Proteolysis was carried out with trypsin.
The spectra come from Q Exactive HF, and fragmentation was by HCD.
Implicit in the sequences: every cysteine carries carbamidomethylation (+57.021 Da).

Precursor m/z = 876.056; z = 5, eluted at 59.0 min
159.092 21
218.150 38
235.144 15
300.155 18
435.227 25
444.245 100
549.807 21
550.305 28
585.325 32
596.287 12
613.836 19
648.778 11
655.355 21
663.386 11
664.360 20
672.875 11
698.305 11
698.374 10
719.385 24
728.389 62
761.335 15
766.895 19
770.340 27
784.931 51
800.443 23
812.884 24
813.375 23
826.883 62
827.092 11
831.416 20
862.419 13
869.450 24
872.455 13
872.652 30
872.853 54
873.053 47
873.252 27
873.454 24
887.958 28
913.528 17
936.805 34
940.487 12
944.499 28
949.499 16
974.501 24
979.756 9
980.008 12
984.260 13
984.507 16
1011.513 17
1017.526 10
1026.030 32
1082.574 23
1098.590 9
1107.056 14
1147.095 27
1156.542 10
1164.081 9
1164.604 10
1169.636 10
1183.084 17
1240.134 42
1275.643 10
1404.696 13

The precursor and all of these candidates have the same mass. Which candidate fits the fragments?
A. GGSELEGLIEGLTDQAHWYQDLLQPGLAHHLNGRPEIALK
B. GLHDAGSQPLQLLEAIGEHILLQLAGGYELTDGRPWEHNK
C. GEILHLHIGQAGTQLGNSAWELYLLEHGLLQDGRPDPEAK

Best fit: C

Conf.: almost certain, 99%
Identified fragments:
m/z 159.092: imm(W)
m/z 218.150: y(2)
m/z 300.155: b(3)
m/z 435.227: y(8)++
m/z 444.245: y(4)
m/z 549.807: b(10)++
m/z 550.305: b(10)++ 13C
m/z 585.325: b(11)++
m/z 613.836: b(12)++
m/z 655.355: b(13)-H2O++
m/z 663.386: b(6)
m/z 664.360: b(13)++
m/z 719.385: b(14)-H2O++
m/z 728.389: b(14)++
m/z 766.895: y(14)++
m/z 784.931: b(15)++
m/z 800.443: b(7)
m/z 827.092: y(21)+++
m/z 831.416: y(15)++
m/z 869.450: y(8)
m/z 872.455: precursor-H2O^5
m/z 872.652: precursor-NH3^5
m/z 872.853: precursor-NH3^5 13C
m/z 873.053: precursor-NH3^5 13C2
m/z 873.252: precursor-NH3^5 13C3
m/z 887.958: y(16)++
m/z 913.528: b(8)
m/z 936.805: y(25)+++
m/z 940.487: b(19)-H2O++
m/z 944.499: y(17)++
m/z 949.499: b(19)++
m/z 974.501: y(26)+++
m/z 1017.526: y(18)-NH3++
m/z 1026.030: y(18)++
m/z 1082.574: y(19)++
m/z 1107.056: b(21)++
m/z 1147.095: y(20)++
m/z 1169.636: b(11)
m/z 1240.134: y(21)++
m/z 1275.643: y(22)++
m/z 1404.696: y(25)++